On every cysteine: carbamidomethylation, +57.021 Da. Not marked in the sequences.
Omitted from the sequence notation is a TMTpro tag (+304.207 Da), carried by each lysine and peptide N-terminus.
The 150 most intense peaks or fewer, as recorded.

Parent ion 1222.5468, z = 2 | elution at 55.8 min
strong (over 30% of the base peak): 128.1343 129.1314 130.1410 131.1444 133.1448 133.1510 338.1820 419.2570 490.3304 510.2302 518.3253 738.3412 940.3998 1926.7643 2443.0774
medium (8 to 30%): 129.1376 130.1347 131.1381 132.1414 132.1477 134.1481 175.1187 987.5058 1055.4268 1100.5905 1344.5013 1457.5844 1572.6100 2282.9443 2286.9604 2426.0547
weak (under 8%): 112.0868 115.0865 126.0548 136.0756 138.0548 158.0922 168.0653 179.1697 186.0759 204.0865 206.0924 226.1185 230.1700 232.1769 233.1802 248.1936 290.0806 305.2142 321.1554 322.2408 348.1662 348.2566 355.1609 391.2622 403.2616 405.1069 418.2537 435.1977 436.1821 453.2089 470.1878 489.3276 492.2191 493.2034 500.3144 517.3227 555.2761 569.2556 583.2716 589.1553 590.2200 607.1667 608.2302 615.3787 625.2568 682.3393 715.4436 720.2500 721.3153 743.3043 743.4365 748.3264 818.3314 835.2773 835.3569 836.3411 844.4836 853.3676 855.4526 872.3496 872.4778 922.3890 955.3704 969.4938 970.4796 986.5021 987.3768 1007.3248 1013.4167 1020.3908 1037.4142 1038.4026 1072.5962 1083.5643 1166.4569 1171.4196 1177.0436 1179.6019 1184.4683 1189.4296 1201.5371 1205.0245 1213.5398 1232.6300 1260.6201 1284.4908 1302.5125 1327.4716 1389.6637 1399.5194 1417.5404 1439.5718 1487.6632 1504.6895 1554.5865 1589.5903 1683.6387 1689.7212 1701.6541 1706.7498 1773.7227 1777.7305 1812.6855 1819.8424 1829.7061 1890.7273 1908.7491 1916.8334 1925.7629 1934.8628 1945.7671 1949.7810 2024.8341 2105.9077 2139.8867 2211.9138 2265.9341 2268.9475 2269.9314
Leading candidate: NVPQEDICEDSDIDGDYR, high, 99%
Modified residues: only the fixed ones | Explained intensity: 82% | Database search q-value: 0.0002 | Species: Rattus norvegicus | Observed mass: 2443.079 Da | Order not shown by the fragments: none
Interpreted peaks: 112.09: Imm-R-NH3; 128.13: reporter ion; 129.13: reporter ion; 129.14: reporter ion; 130.13: reporter ion; 130.14: reporter ion; 131.14: reporter ion; 131.14: reporter ion; 132.14: reporter ion; 132.15: reporter ion; 133.14: reporter ion; 133.15: reporter ion; 134.15: reporter ion; 136.08: Imm-Y; 158.09: y1-NH3; 175.12: y1; 226.12: int. PQ; 290.08: int. CE; 305.21: tag ion; 321.16: y2-NH3; 338.18: y2; 355.16: int. PQE; 391.26: a1; 405.11: int. CED; 419.26: b1; 435.20: y3-H2O; 436.18: y3-NH3; 453.21: y3; 470.19: int. PQED; 490.33: a2; 492.22: y4-H2O; 493.20: y4-NH3; 500.31: b2-H2O; 510.23: y4; 518.33: b2; 583.27: int. PQEDI; 608.23: y5-NH3; 615.38: b3; 625.26: y5; 715.44: a4; 721.32: y6-NH3; 738.34: y6; 743.30: int. PQEDIC; 743.44: b4; 835.36: y7-H2O; 836.34: y7-NH3; 844.48: a5; 853.37: y7; 855.45: b5-NH3; 872.48: b5; 922.39: y8-H2O; 940.40: y8; 955.37: y16-NH3++; 969.49: b6-H2O; 970.48: b6-NH3; 987.51: b6; 1013.42: y17++; 1037.41: y9-H2O; 1038.40: y9-NH3; 1055.43: y9; 1072.60: a7; 1083.56: b7-NH3; 1100.59: b7; 1166.46: y10-H2O; 1184.47: y10; 1213.54: precursor-H2O++; 1232.63: a8; 1260.62: b8; 1327.47: y11-NH3; 1344.50: y11; 1389.66: b9; 1439.57: y12-H2O; 1457.58: y12; 1487.66: b10-NH3; 1504.69: b10; 1554.59: y13-H2O; 1572.61: y13; 1683.64: y14-H2O; 1689.72: b12-NH3; 1701.65: y14; 1706.75: b12; 1812.69: y15-NH3; 1819.84: b13; 1829.71: y15; 1908.75: y16-H2O; 1916.83: b14-H2O; 1926.76: y16; 1934.86: b14

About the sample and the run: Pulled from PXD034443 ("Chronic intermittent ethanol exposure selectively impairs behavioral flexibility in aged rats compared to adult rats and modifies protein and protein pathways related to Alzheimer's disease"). The sample derives from Rattus norvegicus. Proteins were digested with trypsin. For these measurements the instrument was Q Exactive HF.